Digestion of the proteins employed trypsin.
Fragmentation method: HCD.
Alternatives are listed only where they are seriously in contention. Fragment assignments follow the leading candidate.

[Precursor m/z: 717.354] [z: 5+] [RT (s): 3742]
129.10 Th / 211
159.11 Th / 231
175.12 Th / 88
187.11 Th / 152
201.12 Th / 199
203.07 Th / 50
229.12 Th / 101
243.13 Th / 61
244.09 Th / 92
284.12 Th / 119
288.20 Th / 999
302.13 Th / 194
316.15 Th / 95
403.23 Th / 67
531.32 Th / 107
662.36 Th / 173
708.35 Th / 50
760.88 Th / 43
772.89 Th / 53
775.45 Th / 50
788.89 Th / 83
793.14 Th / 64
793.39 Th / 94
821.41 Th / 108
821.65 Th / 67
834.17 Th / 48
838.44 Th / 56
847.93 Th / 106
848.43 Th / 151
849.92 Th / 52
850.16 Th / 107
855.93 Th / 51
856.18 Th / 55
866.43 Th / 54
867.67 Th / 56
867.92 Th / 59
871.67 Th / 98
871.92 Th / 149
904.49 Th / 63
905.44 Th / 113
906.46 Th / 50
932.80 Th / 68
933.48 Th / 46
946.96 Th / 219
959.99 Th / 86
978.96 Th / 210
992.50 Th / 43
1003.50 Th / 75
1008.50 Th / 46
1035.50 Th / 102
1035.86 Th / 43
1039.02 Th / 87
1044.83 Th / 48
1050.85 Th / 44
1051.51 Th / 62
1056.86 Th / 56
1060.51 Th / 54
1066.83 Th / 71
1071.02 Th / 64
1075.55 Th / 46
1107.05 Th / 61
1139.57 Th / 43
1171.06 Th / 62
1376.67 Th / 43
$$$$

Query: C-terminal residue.
Residue: arginine (R).

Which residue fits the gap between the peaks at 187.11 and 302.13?
Peak-to-peak difference 115.02; matches aspartate (D), residue mass 115.03.

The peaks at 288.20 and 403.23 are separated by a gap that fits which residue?
The separation is 115.03, consistent with aspartate (D) at residue mass 115.03.

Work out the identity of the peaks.
y1 +R: 175.12
y2 +I: 288.20
y3 +D: 403.23
y4 +K: 531.32
y5 +M: 662.36
y6 +I: 775.45
y7 +E: 904.49
y13^2: 847.93
y14^2 +D: 905.44
y15^2 +M(ox): 978.96
y16^2 +I: 1035.50
y17^2 +A: 1071.02
y19^2 +EA: 1171.06
y21^3 +KQ: 866.43
y23^3 +AK: 932.80
b2 +VS: 187.11
b3 +D: 302.13
y15-CH4SO^2: 946.96
y16-CH4SO^2: 1003.50
y17-CH4SO^2: 1039.02
b3-H2O: 284.12
a2: 159.11
internal DL-CO: 201.12
internal SD: 203.07
internal DL: 229.12
internal LE: 243.13
internal EN: 244.09
internal SDL: 316.15
y13^2 13C: 848.43

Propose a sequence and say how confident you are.
VSDLENEAKKQEAAIM(ox)DYNRDIEEIMKDIR
ID confidence: 0.99